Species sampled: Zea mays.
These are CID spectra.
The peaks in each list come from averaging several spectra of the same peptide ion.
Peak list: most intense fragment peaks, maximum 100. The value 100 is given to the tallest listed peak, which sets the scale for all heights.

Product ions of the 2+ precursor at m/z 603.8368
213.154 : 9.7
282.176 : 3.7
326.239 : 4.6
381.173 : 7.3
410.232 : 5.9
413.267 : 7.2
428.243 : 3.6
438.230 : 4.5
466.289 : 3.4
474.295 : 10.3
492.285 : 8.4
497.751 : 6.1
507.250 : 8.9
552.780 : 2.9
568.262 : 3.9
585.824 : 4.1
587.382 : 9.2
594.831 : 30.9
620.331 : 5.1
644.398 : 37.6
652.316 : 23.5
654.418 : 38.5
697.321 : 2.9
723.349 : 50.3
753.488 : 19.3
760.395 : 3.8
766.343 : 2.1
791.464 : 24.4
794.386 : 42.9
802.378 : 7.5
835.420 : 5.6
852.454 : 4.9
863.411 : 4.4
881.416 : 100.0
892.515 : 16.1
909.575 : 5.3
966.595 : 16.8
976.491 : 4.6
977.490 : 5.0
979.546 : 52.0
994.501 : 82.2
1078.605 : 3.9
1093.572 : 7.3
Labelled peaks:
| m/z | ion |
|---|---|
| 492.285 | y4 |
| 652.316 | y5 |
| 723.349 | y6 |
| 794.386 | y7 |
| 881.416 | y8 |
| 994.501 | y9 |
| 497.751 | y9++ |
| 1093.572 | y10 |
| 213.154 | b2 |
| 326.239 | b3 |
| 413.267 | b4 |
| 863.411 | y8-H2O |
| 976.491 | y9-H2O |
| 466.289 | b5-H2O |
| 594.831 | precursor-H2O++ |
| 977.490 | y9-H2O isotope |
Possible identities:
- LVLSAAC(+57.02)FAVR (confidence 99%)
Modifications: carbamidomethylation on C7
Calculated monoisotopic mass: 1205.6591 Da
Matched intensity: 56%
Bond coverage: 7 of 10
Order taken from the database: F8-R11